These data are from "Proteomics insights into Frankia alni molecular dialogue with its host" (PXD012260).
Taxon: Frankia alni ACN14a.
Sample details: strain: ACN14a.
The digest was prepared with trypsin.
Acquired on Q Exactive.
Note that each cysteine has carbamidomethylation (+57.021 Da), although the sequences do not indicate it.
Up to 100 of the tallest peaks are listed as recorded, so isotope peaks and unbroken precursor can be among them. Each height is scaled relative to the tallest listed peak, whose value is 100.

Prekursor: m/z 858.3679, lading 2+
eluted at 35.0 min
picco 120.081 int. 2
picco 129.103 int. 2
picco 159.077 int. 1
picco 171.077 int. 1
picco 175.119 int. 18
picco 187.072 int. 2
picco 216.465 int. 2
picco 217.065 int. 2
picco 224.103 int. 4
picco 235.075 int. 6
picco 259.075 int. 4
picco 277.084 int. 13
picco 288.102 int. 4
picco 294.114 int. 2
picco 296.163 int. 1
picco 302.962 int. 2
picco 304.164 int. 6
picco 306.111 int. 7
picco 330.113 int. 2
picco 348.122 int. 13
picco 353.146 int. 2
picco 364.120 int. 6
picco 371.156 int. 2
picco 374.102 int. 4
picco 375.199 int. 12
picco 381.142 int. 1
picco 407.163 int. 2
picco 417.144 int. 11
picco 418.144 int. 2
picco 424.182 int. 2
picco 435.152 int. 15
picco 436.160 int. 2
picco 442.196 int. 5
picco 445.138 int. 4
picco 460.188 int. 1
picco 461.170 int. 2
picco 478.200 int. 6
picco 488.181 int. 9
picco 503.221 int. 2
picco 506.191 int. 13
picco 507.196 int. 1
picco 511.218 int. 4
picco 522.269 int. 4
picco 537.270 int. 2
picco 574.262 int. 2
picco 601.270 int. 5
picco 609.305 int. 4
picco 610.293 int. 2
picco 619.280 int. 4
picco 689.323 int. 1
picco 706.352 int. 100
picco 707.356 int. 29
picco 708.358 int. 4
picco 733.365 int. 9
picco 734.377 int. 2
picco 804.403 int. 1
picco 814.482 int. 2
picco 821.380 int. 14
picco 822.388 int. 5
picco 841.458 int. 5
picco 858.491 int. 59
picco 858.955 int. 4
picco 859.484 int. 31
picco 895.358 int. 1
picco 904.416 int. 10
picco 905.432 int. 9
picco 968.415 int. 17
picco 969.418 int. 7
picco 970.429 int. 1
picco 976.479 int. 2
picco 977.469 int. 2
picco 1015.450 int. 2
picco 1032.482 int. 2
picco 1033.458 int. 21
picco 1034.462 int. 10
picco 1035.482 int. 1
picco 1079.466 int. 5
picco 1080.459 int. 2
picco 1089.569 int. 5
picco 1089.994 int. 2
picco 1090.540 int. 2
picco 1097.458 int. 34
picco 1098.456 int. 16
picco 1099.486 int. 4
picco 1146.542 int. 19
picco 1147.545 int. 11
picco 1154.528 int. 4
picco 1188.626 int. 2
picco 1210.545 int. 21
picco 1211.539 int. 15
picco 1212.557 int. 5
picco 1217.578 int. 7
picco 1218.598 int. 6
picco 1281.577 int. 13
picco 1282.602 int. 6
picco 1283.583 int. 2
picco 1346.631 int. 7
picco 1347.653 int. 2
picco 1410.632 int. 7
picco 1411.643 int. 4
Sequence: ASM[Oxidation]EALEM[Oxidation]DPSFAER (prob. 0.99)
Precursor mass error: +2.0 ppm
Explained intensity: 72%
Backbone bonds with an ion: 13 of 14
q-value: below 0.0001
Species: Frankia alni
Fragment assignments:
* 706.352 = y6
* 1097.458 = y9
* 707.356 = y6 iso1
* 1033.458 = y9-CH4SO
* 1210.545 = y10
* 1146.542 = y10-CH4SO
* 175.119 = y1
* 968.415 = y8
* 1098.456 = y9 iso1
* 1211.539 = y10 iso1
* 435.152 = b4
* 821.380 = y7
* 506.191 = b5
* 277.084 = internal M[Oxidation]E
* 348.122 = internal M[Oxidation]EA
* 1281.577 = y11
* 375.199 = y3
* 1147.545 = y10-CH4SO iso1
* 417.144 = b4-H2O
* 1034.462 = y9-CH4SO iso1
* 904.416 = y8-CH4SO
* 488.181 = b5-H2O
* 1410.632 = y12
* 306.111 = b3
* 1217.578 = y11-CH4SO
* 969.418 = y8 iso1
* 1346.631 = y12-CH4SO
* 304.164 = y2
* 478.200 = a5
* 364.120 = internal SM[Oxidation]E
* 235.075 = internal SM[Oxidation]
* 822.388 = y7 iso1
* 442.196 = b5-CH4SO
* 601.270 = b6-H2O
* 288.102 = b3-H2O
* 708.358 = y6 iso2
* 522.269 = y4
* 1411.643 = y12 iso1
* 259.075 = internal M[Oxidation]E-H2O
* 609.305 = y5
* 619.280 = b6
* 330.113 = internal M[Oxidation]EA-H2O
* 120.081 = immonium F
* 371.156 = b4-CH4SO
* 407.163 = a4
* 418.144 = b4-H2O iso1
* 217.065 = internal SM[Oxidation]-H2O
* 436.160 = b4 iso1
* 895.358 = b8
* 159.077 = b2
* 507.196 = b5 iso1
* 970.429 = y8 iso2
* 689.323 = y6-NH3